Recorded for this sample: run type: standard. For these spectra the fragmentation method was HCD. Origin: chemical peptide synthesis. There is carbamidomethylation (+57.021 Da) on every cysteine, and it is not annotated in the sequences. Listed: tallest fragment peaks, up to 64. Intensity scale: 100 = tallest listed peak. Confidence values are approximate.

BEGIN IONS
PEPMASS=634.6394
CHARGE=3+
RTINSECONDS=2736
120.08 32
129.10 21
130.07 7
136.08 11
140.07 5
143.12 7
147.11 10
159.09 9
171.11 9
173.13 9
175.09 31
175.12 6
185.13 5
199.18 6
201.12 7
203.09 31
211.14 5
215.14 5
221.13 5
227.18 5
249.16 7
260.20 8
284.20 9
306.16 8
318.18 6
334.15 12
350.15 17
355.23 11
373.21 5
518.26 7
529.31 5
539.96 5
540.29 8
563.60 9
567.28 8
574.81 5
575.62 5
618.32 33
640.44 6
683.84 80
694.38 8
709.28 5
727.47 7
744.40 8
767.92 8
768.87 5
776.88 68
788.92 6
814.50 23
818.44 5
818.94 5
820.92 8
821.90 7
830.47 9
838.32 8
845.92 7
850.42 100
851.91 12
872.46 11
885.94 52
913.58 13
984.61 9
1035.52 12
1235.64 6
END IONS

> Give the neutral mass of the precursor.
From (m/z − 1.00728) × 3 we get 1900.896 Da.

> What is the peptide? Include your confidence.
MAFWMSLYQSQRPEK
Certainty: 99%

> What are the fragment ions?
ion	m/z
imm(F)	120.08
y1-H2O	129.10
y2-NH3(2+)	130.07
imm(Y)	136.08
y1	147.11
imm(W)	159.09
int. SL-CO	173.13
a2	175.09
int. SL	201.12
b2	203.09
int. FW-CO	306.16
int. FW	334.15
b3	350.15
y3	373.21
y8(2+)	518.26
y4	529.31
y13(3+)	567.28
y9(2+)	574.81
y10(2+)	618.32
y11(2+)	683.84
y6	744.40
y12(2+)	776.88
y13(2+)	850.42
y7	872.46
y14(2+)	885.94
y8	1035.52
y10	1235.64